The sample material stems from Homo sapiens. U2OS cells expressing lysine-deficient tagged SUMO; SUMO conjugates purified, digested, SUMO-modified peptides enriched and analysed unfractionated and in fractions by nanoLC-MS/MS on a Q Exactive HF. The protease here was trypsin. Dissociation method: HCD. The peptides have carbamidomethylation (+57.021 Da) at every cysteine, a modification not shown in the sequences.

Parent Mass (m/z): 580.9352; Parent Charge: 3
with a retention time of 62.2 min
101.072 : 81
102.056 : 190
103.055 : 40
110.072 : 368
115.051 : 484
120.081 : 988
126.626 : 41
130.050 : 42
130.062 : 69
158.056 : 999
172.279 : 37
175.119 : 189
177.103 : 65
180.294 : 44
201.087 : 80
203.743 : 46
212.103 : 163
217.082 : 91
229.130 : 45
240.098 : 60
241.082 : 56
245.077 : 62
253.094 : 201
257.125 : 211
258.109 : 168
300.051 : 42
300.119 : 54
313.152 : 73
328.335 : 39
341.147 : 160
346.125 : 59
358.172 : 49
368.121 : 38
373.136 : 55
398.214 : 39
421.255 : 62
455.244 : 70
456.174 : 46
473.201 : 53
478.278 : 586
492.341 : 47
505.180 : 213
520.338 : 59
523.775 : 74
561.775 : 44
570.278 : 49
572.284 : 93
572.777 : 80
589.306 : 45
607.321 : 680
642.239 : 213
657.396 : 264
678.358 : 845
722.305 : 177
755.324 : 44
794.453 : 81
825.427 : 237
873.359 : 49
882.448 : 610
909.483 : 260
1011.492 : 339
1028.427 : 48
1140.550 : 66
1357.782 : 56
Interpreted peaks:
| m/z | ion |
|---|---|
| 175.119 | y(1) |
| 421.255 | y(3) |
| 478.278 | y(4) |
| 607.321 | y(5) |
| 678.358 | y(6) |
| 825.427 | y(7) |
| 882.448 | y(8) |
| 1011.492 | y(9) |
| 570.278 | y(10)^2+ |
| 158.056 | b(1) |
| 257.125 | b(2) |
| 358.172 | b(3) |
| 473.201 | b(4) |
| 589.306 | y(5)-H2O |
| 240.098 | b(2)-NH3 |
| 341.147 | b(3)-NH3 |
| 456.174 | b(4)-NH3 |
| 130.062 | a(1) |
| 229.130 | a(2) |
| 201.087 | internal AE |
| 217.082 | internal TD |
| 245.077 | internal DE |
| 258.109 | internal EQ |
| 346.125 | internal TDE |
| 373.136 | internal DEQ |
| 101.072 | immonium Q |
| 102.056 | immonium E |
| 120.081 | immonium F |
Possible sequences: {"[Carbamyl]-NVTDEQEGFAEGFVR": "99%"}
Modified residues: carbamylation on the N-terminus
Chemical formula: C74H109N21O28
Precursor mass error: +5.0 ppm
Bonds covered: 13 of 14
Protein's organism: Homo sapiens
Observed mass: 1739.784 Da
Order taken from the database: F13-V14